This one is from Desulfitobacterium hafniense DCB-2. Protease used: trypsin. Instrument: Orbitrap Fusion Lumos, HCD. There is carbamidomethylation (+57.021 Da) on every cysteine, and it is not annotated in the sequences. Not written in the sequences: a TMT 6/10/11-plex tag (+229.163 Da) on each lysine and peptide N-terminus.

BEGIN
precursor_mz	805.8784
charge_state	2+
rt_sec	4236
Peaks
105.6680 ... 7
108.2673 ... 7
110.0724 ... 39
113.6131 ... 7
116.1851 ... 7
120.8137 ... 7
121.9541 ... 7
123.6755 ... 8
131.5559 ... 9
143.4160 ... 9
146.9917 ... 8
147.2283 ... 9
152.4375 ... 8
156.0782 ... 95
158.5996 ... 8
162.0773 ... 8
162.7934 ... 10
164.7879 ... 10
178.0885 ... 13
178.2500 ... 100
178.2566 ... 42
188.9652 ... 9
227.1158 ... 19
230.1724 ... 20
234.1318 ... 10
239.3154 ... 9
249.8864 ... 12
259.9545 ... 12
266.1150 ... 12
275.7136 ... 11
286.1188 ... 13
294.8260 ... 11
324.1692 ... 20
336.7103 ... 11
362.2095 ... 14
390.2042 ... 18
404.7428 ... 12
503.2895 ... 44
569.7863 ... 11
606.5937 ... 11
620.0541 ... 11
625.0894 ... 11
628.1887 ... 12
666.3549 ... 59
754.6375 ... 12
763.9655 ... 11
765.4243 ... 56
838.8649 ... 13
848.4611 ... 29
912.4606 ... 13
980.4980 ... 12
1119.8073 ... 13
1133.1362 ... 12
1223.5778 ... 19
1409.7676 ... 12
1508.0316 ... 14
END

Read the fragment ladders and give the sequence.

Converting the precursor at m/z 805.8784 (2+) to neutral mass gives 1609.742 Da.

With water plus a proton (19.018) as the starting point, the y ladder from the C-terminus reads:
y1 156.0782: +137.0604 = H
y2 227.1158: +71.0376 = A
y3 324.1692: +97.0534 = P
Whole peptide (MH+) minus the last y ion: 1286.58 = a gap, not read here

b ions in order from the N-terminus, measured from a proton (1.007):
b1 390.2042: +389.1969 = C(+57.02) with the terminal +229.16
b2 503.2895: +113.0853 = L/I
b3 666.3549: +163.0654 = Y
b4 765.4243: +99.0694 = V
b5 912.4606: +147.0363 = M(+15.99)

From b 912.4606, y 324.1692 and the neutral mass: 375.13 = a gap, not read here

Partial sequence: CLYVM[Oxidation](375.13 Da)PAH. L is written for L/I.

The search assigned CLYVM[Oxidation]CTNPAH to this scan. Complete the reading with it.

375.13 Da is C[Carbamidomethyl]TN, whose residues add up to 375.121.
Peptide mass: 1609.725 Da (calculated).

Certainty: very high, 99%
Peak annotations:
ion	m/z
y1+ +H	156.0782
y2+ +A	227.1158
y3+ +P	324.1692
b1+ +C	390.2042
b2+ +L	503.2895
b3+ +Y	666.3549
b4+ +V	765.4243
b5+ +M[Oxidation]	912.4606
b5-CH4SO+	848.4611
a1+	362.2095
immonium H	110.0724
intact tag	230.1724